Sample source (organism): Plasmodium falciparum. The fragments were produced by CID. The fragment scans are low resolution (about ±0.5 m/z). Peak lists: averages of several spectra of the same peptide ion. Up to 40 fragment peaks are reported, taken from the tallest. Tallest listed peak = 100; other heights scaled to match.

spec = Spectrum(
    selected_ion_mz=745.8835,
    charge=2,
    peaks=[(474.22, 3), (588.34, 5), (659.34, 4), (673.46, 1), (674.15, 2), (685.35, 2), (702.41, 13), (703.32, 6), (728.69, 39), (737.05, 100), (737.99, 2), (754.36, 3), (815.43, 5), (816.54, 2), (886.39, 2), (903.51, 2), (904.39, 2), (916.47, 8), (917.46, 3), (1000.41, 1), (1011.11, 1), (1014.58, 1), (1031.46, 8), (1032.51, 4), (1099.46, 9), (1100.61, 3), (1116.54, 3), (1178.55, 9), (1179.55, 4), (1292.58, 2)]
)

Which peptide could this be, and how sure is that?
QAIFDTLNNVNNK, probability 0.99

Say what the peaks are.
| m/z | ion |
|---|---|
| 474.22 | y4 |
| 588.34 | y5 |
| 659.34 | b6-NH3 |
| 685.35 | y6-NH3 |
| 702.41 | y6 |
| 703.32 | y6 iso1 |
| 737.05 | precursor-H2O^2 |
| 815.43 | y7 |
| 816.54 | y7 iso1 |
| 886.39 | b8-NH3 |
| 903.51 | b8 |
| 916.47 | y8 |
| 917.46 | y8 iso1 |
| 1031.46 | y9 |
| 1032.51 | y9 iso1 |
| 1099.46 | b10-NH3 |
| 1100.61 | b10-NH3 iso1 |
| 1116.54 | b10 |
| 1178.55 | y10 |
| 1179.55 | y10 iso1 |

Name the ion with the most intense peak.
m/z 737.05 = precursor-H2O^2; the whole peptide after loss of water.

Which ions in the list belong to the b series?
b8 and b10.

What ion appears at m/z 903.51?
mz=903.51; ion=b8; description=the first 8 residues (QAIFDTLN), charge 1+

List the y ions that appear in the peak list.
y4, y5, y6, y7, y8, y9 and y10.